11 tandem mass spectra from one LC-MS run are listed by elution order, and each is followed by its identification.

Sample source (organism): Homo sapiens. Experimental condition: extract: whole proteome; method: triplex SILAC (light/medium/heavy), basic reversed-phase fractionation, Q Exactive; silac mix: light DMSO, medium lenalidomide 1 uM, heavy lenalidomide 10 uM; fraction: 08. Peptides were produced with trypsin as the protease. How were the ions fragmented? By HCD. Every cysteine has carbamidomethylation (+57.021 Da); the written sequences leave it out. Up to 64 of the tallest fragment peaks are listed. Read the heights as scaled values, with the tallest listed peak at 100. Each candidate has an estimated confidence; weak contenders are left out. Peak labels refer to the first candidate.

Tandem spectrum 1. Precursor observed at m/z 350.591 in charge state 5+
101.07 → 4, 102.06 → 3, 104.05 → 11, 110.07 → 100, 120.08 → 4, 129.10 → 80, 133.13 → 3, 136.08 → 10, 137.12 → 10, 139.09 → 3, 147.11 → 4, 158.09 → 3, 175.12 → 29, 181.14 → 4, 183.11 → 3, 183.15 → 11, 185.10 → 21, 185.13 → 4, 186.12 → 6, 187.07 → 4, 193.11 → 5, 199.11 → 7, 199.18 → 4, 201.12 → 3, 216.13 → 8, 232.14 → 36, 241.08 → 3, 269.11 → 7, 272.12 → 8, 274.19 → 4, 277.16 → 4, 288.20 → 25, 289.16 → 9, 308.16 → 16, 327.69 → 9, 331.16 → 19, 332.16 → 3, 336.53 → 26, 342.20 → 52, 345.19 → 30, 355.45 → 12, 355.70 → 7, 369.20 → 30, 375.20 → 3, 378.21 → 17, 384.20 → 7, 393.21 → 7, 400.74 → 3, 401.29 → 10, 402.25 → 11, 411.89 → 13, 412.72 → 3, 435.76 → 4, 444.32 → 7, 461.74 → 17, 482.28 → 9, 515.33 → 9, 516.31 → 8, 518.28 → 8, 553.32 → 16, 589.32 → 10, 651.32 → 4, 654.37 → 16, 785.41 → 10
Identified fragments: y1+ (175.12), y2+ (232.14), y3+ (369.20), y3++ (185.10), y4+ (482.28), y5+ (553.32), y5++ (277.16), y6+ (654.37), y6++ (327.69), y7+ (785.41), y7++ (393.21), y8++ (461.74), y8+++ (308.16), y9++ (518.28), y10+++ (378.21), y11+++ (411.89), b2+ (216.13), b3+ (331.16), y1-NH3+ (158.09), y7-H2O++ (384.20), b2-NH3+ (199.11), int(AL) (185.13), int(GK) (186.12), int(HM) (269.11), int(PLHMTA) (651.32), M immonium (104.05), H immonium (110.07)
Ranked matches:
1. SKDGKTPLHMTALHGR: 99%
Monoisotopic mass: 1747.9152 Da | Share of listed intensity explained: 52% | Neutral mass: 1747.919 Da | Order not fixed by the main ion series: S1-K2, G4-K5

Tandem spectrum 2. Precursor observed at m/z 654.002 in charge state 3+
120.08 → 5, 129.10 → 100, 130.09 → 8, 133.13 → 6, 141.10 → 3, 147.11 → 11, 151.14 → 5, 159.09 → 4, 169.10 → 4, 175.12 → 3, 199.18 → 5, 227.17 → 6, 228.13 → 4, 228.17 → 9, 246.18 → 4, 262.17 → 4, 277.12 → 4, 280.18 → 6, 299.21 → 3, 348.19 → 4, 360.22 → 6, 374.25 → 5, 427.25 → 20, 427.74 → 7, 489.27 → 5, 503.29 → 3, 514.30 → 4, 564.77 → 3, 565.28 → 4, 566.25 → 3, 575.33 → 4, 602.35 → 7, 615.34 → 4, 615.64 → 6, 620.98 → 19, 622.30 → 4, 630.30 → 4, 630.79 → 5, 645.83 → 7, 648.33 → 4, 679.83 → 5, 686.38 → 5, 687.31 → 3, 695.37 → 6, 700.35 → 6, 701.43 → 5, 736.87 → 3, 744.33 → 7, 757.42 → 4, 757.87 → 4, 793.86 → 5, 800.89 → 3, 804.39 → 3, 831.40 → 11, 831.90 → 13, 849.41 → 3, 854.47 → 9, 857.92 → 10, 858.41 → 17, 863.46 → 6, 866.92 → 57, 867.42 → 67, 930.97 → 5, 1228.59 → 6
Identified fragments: y1+ (147.11), y2+ (246.18), y3+ (360.22), y4+ (489.27), y5+ (602.35), y6+ (701.43), y10++ (622.30), y11++ (700.35), y12++ (757.87), y13++ (831.40), y14++ (866.92), y15++ (930.97), y15+++ (620.98), b2+ (228.17), b3+ (299.21), b7+ (854.47), b7++ (427.74), b9++ (564.77), b10++ (630.30), b11++ (679.83), b13++ (800.89), b14++ (857.92), y1-H2O+ (129.10), y1-NH3+ (130.09), y14-NH3++ (858.41), b3-H2O++ (141.10), b14-NH3++ (849.41), p-NH3+++ (648.33), F immonium (120.08), b9++ isotope (565.28), y13++ isotope (831.90), y14++ isotope (867.42)
Ranked matches:
1. VKAFDRHCNMVLENVK: 99%
Monoisotopic mass: 1958.9819 Da | Share of listed intensity explained: 72% | Neutral mass: 1958.984 Da | Order not fixed by the main ion series: C8-N9

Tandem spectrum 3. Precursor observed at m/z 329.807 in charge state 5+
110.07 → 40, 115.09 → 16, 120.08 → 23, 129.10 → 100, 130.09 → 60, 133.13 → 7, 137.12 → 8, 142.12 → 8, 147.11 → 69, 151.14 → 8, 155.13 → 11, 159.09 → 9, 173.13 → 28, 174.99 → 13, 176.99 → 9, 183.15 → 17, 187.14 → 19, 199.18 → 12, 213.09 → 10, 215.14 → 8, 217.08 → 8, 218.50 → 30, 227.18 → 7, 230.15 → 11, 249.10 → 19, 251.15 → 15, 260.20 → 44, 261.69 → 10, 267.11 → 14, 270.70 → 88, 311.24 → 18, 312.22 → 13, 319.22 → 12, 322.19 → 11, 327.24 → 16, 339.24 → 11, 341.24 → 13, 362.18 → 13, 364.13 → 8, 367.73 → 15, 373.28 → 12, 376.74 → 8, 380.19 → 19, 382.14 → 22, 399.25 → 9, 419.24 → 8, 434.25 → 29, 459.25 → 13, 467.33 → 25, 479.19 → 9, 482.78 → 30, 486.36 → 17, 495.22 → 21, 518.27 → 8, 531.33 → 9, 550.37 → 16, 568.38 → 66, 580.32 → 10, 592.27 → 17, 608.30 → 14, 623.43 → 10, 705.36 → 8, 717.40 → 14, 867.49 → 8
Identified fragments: y1+ (147.11), y2+ (260.20), y3+ (373.28), y3++ (187.14), y4+ (486.36), y5+ (623.43), y5++ (312.22), y6++ (376.74), y7+ (867.49), y7++ (434.25), y8++ (482.78), y8+++ (322.19), b2+ (215.14), b5+ (568.38), b6++ (341.24), b10++ (580.32), y1-H2O+ (129.10), y1-NH3+ (130.09), y6-H2O++ (367.73), b5-H2O+ (550.37), int(KPI) (339.24), int(EHL-H2O) (362.18), int(DEH-H2O) (364.13), int(EHL) (380.19), int(DEH) (382.14), int(KKPI) (467.33), int(PDEH) (479.19), int(DEHL) (495.22), int(PDEHL) (592.27), int(PDEHLI) (705.36), H immonium (110.07)
Ranked matches:
1. ITKKPIPDEHLILK: 99%
Monoisotopic mass: 1643.9974 Da | Share of listed intensity explained: 60% | Neutral mass: 1643.999 Da | Order not fixed by the main ion series: I1-T2, K3-P5

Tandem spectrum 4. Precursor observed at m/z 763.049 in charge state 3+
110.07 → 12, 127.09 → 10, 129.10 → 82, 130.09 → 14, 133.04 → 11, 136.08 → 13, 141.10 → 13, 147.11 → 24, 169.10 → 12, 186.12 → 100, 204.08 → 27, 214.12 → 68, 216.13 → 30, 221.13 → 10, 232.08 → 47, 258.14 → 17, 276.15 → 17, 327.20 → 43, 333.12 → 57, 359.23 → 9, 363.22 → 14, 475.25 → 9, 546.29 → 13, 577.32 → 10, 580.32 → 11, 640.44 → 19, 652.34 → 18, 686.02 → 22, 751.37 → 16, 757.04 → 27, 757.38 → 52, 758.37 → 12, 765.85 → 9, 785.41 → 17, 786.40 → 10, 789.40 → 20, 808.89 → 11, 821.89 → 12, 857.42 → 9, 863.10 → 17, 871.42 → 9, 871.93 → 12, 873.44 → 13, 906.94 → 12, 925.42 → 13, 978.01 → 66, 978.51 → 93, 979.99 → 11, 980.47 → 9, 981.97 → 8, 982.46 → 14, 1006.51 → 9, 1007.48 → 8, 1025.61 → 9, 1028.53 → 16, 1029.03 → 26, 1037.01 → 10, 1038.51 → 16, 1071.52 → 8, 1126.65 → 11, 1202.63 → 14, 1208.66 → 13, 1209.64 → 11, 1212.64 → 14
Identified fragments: y1+ (147.11), y2+ (276.15), y4+ (475.25), y5+ (546.29), y13++ (751.37), y14++ (808.89), y17++ (978.01), y17+++ (652.34), y18++ (1028.53), y18+++ (686.02), b2+ (232.08), b3+ (333.12), b14++ (821.89), b15++ (871.42), b16++ (906.94), y1-H2O+ (129.10), y1-NH3+ (130.09), y2-H2O+ (258.14), a1+ (133.04), a2+ (204.08), p-H2O+++ (757.04), p-NH3+++ (757.38), b15++ isotope (871.93), y17++ isotope (978.51), y18++ isotope (1029.03)
Ranked matches:
1. CATPLKDEERAEEIVAAQEK: 90%
Monoisotopic mass: 2286.1162 Da | Share of listed intensity explained: 52% | Neutral mass: 2286.125 Da | Order not fixed by the main ion series: C1-A2, P4-K6, E8-I14, A17-Q18

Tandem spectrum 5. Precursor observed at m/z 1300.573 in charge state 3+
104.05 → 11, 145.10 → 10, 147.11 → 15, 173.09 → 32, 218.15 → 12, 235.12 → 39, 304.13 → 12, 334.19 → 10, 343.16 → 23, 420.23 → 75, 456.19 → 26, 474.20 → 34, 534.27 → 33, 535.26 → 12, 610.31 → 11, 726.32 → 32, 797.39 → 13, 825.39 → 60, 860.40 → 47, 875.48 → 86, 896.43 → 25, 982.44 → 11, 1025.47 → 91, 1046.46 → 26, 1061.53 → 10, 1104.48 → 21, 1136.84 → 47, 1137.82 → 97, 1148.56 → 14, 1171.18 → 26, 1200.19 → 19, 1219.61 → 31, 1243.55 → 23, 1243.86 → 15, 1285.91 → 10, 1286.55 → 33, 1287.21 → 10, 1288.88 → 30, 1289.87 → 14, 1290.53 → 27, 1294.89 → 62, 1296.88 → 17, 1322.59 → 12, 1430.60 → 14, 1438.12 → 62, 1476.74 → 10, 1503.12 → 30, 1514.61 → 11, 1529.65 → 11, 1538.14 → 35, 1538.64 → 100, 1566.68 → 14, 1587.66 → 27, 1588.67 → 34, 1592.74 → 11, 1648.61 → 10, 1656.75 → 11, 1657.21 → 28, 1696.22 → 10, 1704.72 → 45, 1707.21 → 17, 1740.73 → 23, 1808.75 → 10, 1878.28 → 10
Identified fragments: y1+ (147.11), y2+ (218.15), y4+ (420.23), y5+ (535.26), y8+ (875.48), y10+ (1061.53), y11+ (1148.56), y12+ (1219.61), y12++ (610.31), y15+ (1476.74), y17++ (860.40), y20++ (1046.46), y27++ (1438.12), y29++ (1538.14), y30++ (1587.66), y32++ (1704.72), b2+ (173.09), b3+ (304.13), b7+ (726.32), b8+ (825.39), b9+ (896.43), b10+ (1025.47), b13+ (1322.59), b17+ (1808.75), b33++ (1740.73), y29-NH3++ (1529.65), y32-NH3++ (1696.22), b5-H2O+ (474.20), a2+ (145.10), a8+ (797.39), p-NH3+++ (1294.89), int(PH) (235.12), int(PHV) (334.19), int(PHVAE) (534.27), M immonium (104.05), y29++ isotope (1538.64)
Ranked matches:
1. TAMSTPHVAEPAENEQDEQDENGAEASADLRADAMAK: 99%
Monoisotopic mass: 3898.6858 Da | Share of listed intensity explained: 64% | Neutral mass: 3898.697 Da | Order not fixed by the main ion series: T1-A2, S4-T5, P6-H7, P11-E13, N14-D17, E18-D20, E21-N22, G23-E25, A28-D29, L30-A32, A34-M35

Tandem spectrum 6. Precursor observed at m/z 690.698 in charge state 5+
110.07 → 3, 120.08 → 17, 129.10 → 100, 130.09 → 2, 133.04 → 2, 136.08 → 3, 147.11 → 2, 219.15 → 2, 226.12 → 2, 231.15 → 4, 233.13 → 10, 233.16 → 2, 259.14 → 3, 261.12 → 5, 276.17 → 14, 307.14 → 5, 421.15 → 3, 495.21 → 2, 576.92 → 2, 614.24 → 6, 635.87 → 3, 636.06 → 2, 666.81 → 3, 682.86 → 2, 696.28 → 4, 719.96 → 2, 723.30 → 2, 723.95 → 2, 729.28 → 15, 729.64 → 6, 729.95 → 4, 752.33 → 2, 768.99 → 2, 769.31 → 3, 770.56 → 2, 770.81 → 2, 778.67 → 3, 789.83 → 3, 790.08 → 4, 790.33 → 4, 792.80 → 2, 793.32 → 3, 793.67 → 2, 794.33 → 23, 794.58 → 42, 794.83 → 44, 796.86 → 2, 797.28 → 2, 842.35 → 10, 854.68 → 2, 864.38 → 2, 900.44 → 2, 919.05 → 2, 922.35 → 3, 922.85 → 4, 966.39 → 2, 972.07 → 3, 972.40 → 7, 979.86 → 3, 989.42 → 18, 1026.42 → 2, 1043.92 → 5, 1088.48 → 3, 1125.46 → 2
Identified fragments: y1+ (147.11), y2+ (307.14), y4+ (614.24), y5+ (729.28), y6+ (842.35), y7+ (989.42), y7++ (495.21), y8+ (1088.48), y12++ (752.33), y14++ (864.38), y17++ (1043.92), y17+++ (696.28), y18++ (1125.46), y23+++ (972.07), y24+++ (1026.42), b2+ (276.17), y1-H2O+ (129.10), y1-NH3+ (130.09), y7-NH3+ (972.40), b2-NH3+ (259.14), int(PYC) (421.15), H immonium (110.07), F immonium (120.08), C(cam) immonium (133.04), Y immonium (136.08)
Ranked matches:
1. FKPYCNFDKYDEDHSGDDKVFLDCFCK: 99%
Monoisotopic mass: 3448.4475 Da | Share of listed intensity explained: 52% | Neutral mass: 3448.454 Da | Order not fixed by the main ion series: F1-K2, C5-K9, D11-D13, H14-S15, G16-K19, C24-F25

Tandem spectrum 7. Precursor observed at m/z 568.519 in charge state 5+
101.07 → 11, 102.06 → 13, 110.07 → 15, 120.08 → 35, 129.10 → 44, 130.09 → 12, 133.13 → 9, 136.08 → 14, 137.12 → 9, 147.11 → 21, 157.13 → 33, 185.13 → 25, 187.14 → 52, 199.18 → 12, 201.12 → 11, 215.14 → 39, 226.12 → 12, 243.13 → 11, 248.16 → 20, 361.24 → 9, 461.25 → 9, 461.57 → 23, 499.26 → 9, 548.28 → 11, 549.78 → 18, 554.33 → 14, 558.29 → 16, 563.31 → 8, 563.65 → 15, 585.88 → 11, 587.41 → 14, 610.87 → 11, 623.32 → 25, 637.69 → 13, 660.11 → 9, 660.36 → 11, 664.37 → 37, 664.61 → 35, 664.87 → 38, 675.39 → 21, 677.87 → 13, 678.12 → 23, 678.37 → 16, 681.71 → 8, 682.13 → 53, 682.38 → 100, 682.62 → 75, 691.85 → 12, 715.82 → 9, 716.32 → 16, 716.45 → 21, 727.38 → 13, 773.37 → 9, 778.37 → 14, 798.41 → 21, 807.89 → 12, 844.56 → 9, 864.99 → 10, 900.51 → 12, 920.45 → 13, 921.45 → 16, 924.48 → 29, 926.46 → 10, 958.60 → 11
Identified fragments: y1+ (147.11), y2+ (248.16), y3+ (361.24), y5+ (587.41), y6+ (716.45), y7+ (844.56), y8+ (958.60), y10++ (585.88), y15++ (864.99), y16++ (900.51), y18+++ (681.71), b2+ (185.13), y1-H2O+ (129.10), y1-NH3+ (130.09), a2+ (157.13), Q immonium (101.07), E immonium (102.06)
Ranked matches:
1. IALRNDLDQAEDKADVLNKELLLTK: 99%
Monoisotopic mass: 2837.5498 Da | Share of listed intensity explained: 22% | Neutral mass: 2837.559 Da | Order not fixed by the main ion series: I1-A2, L3-L7, D8-Q9, E11-D15, V16-L17

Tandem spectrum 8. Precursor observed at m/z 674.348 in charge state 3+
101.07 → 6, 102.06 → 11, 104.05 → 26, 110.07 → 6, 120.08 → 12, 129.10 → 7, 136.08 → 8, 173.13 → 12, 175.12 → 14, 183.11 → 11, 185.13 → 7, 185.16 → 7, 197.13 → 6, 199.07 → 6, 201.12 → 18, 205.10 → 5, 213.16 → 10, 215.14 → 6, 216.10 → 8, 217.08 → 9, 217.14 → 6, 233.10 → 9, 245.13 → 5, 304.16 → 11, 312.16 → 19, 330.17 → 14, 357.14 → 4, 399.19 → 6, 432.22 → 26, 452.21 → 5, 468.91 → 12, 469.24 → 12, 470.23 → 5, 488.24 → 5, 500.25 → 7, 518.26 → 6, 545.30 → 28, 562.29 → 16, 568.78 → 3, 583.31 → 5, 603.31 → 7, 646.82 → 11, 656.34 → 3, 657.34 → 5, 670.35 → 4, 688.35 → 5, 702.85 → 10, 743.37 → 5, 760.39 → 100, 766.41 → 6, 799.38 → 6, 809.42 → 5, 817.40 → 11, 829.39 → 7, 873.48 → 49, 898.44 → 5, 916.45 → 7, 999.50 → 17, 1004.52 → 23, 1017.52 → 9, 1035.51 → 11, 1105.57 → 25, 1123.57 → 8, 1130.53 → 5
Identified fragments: y1+ (175.12), y2+ (304.16), y3+ (432.22), y4+ (545.30), y6+ (760.39), y7+ (873.48), y8+ (1004.52), y9+ (1105.57), b2+ (201.12), b3+ (330.17), b7+ (688.35), b8+ (817.40), b9+ (916.45), b10+ (1017.52), y5-NH3+ (656.34), y6-NH3+ (743.37), b2-H2O+ (183.11), b3-H2O+ (312.16), b6-H2O+ (583.31), b7-H2O+ (670.35), b8-H2O+ (799.38), b9-H2O+ (898.44), b10-H2O+ (999.50), b11-H2O+ (1130.53), a2+ (173.13), int(SE-H2O) (199.07), int(TM-CO) (205.10), int(SQ) (216.10), int(SE) (217.08), int(ML-CO) (217.14), int(TM) (233.10), int(ML) (245.13), Q immonium (101.07), E immonium (102.06), M immonium (104.05)
Ranked matches:
1. LSELSASEVTMLSQLQER: 99%
Monoisotopic mass: 2020.0147 Da | Share of listed intensity explained: 70% | Neutral mass: 2020.022 Da | Order not fixed by the main ion series: L1-S2, L4-S7, S13-Q14

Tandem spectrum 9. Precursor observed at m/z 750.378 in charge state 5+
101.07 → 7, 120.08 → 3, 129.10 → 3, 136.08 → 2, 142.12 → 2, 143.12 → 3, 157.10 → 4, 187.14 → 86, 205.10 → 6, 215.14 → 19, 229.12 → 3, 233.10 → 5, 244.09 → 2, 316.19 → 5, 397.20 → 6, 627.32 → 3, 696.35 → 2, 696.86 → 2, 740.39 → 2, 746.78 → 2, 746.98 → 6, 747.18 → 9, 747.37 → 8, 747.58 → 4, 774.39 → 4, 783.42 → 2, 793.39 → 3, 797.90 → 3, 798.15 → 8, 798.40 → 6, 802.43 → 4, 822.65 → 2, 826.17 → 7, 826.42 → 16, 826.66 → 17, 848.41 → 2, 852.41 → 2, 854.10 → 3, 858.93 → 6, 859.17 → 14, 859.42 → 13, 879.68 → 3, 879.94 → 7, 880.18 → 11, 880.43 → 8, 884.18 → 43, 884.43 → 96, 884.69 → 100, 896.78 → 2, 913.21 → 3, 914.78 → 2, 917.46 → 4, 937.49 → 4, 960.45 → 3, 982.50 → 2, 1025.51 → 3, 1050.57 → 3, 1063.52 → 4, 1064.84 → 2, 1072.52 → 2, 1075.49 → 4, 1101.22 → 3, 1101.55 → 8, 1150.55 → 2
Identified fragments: y6+ (793.39), y6++ (397.20), y9+ (1150.55), y11++ (696.35), y22+++ (896.78), y26+++ (1063.52), y27+++ (1101.22), b2+ (215.14), b3+ (316.19), y1-H2O+ (129.10), a2+ (187.14), p-NH3^5 (746.98), Q immonium (101.07), p-NH3^5 isotope (747.18), p-NH3^5 2nd isotope (747.37), p-NH3^5 3rd isotope (747.58), y27+++ isotope (1101.55)
Ranked matches:
1. TITMLDEQKEQLNRIEEGLDQINKDMRETEK: 90%
Monoisotopic mass: 3746.8455 Da | Share of listed intensity explained: 28% | Neutral mass: 3746.854 Da | Order not fixed by the main ion series: T1-I2, D6-K9, E10-D20, Q21-I22, N23-D25, M26-K31

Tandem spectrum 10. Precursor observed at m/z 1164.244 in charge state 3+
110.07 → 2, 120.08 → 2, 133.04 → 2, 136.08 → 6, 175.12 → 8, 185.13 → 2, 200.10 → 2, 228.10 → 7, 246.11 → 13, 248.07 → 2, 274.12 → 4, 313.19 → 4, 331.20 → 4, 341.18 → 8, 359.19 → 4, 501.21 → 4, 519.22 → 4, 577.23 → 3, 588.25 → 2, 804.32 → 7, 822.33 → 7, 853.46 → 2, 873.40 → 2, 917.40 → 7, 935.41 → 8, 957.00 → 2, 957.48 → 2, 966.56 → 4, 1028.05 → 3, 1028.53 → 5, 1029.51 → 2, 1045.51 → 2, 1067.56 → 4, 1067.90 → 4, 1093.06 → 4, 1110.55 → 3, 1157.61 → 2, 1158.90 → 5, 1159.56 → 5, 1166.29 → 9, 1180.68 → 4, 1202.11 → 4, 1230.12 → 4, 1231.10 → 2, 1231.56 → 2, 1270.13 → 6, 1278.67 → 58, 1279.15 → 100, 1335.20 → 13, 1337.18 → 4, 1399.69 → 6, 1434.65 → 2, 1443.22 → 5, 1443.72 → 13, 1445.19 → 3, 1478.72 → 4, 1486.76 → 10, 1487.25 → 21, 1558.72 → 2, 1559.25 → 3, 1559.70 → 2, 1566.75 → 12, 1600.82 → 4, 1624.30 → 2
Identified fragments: y1+ (175.12), y15++ (957.00), y17++ (1028.05), y21++ (1230.12), y22++ (1278.67), y23++ (1335.20), y24++ (1399.69), y25++ (1443.22), y26++ (1486.76), y27++ (1566.75), b3+ (246.11), b4+ (359.19), b5+ (519.22), b8+ (822.33), b9+ (935.41), y22-NH3++ (1270.13), b3-H2O+ (228.10), b4-H2O+ (341.18), b5-H2O+ (501.21), b6-H2O+ (588.25), b8-H2O+ (804.32), b9-H2O+ (917.40), a4+ (331.20), int(AAG) (200.10), int(CS) (248.07), int(IC) (274.12), H immonium (110.07), F immonium (120.08), C(cam) immonium (133.04), Y immonium (136.08), y25++ isotope (1443.72), y26++ isotope (1487.25)
Ranked matches:
1. SGTICSSELPGAFEAAGFHLNEHLYNMIIRR: 90%
Monoisotopic mass: 3489.6922 Da | Share of listed intensity explained: 56% | Neutral mass: 3489.710 Da | Order not fixed by the main ion series: S1-T3, G11-E14, G17-R30

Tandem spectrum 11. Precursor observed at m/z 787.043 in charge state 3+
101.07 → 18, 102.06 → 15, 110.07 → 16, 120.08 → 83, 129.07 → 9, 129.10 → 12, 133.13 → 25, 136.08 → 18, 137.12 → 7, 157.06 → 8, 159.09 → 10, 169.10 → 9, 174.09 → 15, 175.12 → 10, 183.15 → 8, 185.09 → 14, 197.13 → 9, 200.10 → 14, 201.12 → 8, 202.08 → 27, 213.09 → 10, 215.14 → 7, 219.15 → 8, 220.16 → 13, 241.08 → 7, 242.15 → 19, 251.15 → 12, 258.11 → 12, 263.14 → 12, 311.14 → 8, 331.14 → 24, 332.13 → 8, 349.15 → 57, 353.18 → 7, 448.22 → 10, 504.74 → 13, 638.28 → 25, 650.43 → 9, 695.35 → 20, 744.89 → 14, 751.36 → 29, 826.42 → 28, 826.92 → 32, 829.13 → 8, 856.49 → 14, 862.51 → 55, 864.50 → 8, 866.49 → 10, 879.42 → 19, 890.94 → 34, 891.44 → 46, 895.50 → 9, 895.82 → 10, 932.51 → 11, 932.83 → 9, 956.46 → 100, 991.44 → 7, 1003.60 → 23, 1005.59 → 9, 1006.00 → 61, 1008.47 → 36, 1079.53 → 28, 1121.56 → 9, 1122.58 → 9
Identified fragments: y1+ (175.12), y12++ (695.35), y13++ (744.89), y14++ (826.42), y15++ (890.94), y16++ (956.46), y17++ (1006.00), y18++ (1079.53), b2+ (202.08), b3+ (349.15), b4+ (448.22), b3-H2O+ (331.14), b3-NH3+ (332.13), a2+ (174.09), int(IT-H2O) (197.13), int(IT) (215.14), int(YV) (263.14), E immonium (102.06), F immonium (120.08), Y immonium (136.08), y14++ isotope (826.92), y15++ isotope (891.44)
Ranked matches:
1. NSFVMEYVGEIITSEEAERR: 90%
Monoisotopic mass: 2358.1162 Da | Share of listed intensity explained: 53% | Neutral mass: 2358.107 Da | Order not fixed by the main ion series: N1-S2, G9-R19